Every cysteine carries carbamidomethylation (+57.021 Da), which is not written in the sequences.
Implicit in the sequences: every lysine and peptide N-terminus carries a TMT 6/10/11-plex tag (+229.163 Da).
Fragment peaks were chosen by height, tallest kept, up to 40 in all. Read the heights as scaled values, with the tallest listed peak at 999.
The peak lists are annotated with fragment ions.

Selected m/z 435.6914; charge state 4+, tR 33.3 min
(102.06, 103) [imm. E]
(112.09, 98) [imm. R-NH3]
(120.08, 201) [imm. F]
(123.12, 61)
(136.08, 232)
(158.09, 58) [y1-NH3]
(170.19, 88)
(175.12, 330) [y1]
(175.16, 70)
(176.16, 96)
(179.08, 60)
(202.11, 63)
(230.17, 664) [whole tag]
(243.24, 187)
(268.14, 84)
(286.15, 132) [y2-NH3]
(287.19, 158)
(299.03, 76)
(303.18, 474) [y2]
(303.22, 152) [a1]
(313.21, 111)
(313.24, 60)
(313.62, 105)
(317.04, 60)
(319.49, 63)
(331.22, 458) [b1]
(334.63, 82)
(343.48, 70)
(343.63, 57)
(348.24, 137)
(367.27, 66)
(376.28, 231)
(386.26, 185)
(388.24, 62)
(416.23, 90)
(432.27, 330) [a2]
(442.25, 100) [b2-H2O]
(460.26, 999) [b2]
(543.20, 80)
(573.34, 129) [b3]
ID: TELSQSDM[Oxidation]FDQR + a calcium ion in place of two protons (+37.947 Da) (site open) - weak, 40%
Neutral mass: 1738.736 Da

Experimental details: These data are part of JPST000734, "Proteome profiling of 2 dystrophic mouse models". The origin of the sample is Mus musculus. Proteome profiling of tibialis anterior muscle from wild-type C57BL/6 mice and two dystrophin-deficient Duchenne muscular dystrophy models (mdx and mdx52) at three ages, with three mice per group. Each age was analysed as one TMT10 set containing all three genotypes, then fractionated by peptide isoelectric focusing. Recorded for this sample: strain: C57BL/6 background; material: tibialis anterior muscle; health: mixed: healthy and Duchenne muscular dystrophy models; time: 16 weeks of age; multiplexed genotypes: wild type, mdx, mdx52 (3 mice each); fraction: IEF fraction 14. The proteins were cleaved with trypsin. Which instrument and fragmentation? Q Exactive and HCD.